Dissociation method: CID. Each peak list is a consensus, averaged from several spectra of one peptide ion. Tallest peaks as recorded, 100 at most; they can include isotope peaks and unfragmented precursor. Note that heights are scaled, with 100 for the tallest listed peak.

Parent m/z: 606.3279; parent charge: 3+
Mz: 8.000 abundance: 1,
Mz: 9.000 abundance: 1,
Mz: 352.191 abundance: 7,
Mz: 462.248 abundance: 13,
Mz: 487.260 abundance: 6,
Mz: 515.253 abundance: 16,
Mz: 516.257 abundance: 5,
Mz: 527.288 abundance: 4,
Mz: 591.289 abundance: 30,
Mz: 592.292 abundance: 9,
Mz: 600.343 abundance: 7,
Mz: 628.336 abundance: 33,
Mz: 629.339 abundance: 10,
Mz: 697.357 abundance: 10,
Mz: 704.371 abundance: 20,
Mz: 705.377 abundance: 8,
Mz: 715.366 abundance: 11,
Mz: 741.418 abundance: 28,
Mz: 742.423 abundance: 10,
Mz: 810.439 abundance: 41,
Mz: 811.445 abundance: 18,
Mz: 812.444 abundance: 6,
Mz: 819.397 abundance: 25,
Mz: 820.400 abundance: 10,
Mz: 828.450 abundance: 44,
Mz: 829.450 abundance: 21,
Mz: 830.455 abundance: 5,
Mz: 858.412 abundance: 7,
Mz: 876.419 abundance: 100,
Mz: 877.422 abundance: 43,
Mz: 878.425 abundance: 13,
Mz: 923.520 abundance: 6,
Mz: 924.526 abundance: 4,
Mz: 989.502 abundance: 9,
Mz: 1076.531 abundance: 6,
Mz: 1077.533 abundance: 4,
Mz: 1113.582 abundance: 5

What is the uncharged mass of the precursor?
Result 1815.962 Da; calc: (m/z − 1.00728) × 3.

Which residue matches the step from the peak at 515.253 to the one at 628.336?
Gap 113.083: leucine or isoleucine (L/I), residue mass 113.084.

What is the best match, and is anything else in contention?
LTHYLLSIGDLEDLSK, 99%

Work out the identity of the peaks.
876.419 y8, 828.450 b7, 877.422 y8 iso1, 810.439 b7-H2O, 628.336 b5, 591.289 y5, 741.418 b6, 819.397 y7, 829.450 b7 iso1, 704.371 y6, 811.445 b7-H2O iso1, 515.253 b4, 878.425 y8 iso2, 462.248 y4, 629.339 b5 iso1, 742.423 b6 iso1, 820.400 y7 iso1, 989.502 y9, 592.292 y5 iso1, 705.377 y6 iso1, 352.191 b3, 858.412 y8-H2O, 600.343 a5, 1076.531 y10, 487.260 a4, 812.444 b7-H2O iso2, 923.520 b8-H2O, 830.455 b7 iso2, 516.257 b4 iso1, 1113.582 b10, 1077.533 y10 iso1, 527.288 internal HYLL, 924.526 b8-H2O iso1